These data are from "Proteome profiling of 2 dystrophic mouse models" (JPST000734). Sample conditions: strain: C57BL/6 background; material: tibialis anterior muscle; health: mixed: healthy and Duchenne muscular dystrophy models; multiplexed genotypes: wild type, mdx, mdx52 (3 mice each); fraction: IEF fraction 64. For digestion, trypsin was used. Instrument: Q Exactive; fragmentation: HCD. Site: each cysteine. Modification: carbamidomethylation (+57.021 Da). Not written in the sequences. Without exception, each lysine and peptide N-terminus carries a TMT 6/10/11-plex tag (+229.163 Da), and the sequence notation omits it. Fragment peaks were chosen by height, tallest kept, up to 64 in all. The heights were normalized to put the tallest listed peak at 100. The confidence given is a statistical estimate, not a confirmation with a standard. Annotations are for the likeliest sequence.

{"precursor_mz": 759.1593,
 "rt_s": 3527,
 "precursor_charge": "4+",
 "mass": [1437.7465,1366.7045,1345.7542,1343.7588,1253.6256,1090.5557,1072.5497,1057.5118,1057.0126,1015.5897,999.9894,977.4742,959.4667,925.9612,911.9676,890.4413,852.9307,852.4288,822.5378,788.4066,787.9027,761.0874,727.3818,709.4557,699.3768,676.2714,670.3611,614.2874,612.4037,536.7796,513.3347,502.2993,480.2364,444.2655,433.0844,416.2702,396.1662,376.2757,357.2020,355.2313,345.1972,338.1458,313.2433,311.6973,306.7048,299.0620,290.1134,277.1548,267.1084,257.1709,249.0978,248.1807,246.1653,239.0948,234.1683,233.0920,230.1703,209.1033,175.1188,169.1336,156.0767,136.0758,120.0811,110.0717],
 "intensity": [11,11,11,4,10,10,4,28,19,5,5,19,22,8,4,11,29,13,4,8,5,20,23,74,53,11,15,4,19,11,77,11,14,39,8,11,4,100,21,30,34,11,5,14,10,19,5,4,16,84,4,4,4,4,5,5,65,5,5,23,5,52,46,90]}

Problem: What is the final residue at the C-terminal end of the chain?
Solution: Lysine, i.e. K.

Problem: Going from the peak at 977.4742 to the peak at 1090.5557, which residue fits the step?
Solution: Delta = 113.0815; match: leucine or isoleucine (L/I) (residue mass 113.0841).

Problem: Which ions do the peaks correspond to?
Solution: 110.0717 [imm(H)], 120.0811 [imm(F)], 136.0758 [imm(Y)], 209.1033 [int. AH], 230.1703 [intact tag], 249.0978 [int. HE-18], 257.1709 [y2^2], 267.1084 [int. HE], 277.1548 [int. LY], 306.7048 [y3^2], 338.1458 [int. AHE], 345.1972 [b1], 355.2313 [y4^2], 376.2757 [y1], 416.2702 [a2], 444.2655 [b2], 513.3347 [y2], 612.4037 [y3], 670.3611 [b4], 709.4557 [y4], 727.3818 [b5], 787.9027 [b12^2], 788.4066 [b12^2 iso1], 822.5378 [y5], 852.4288 [b13^2], 890.4413 [b6], 925.9612 [b14^2], 959.4667 [b7-18], 977.4742 [b7], 1057.0126 [b16^2], 1057.5118 [b16^2 iso1], 1072.5497 [b8-18], 1090.5557 [b8], 1253.6256 [b9], 1366.7045 [b10], 1437.7465 [b11]

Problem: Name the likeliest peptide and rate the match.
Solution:
1) DVPEGYSLYLAHEFFDVLPVHK 0.99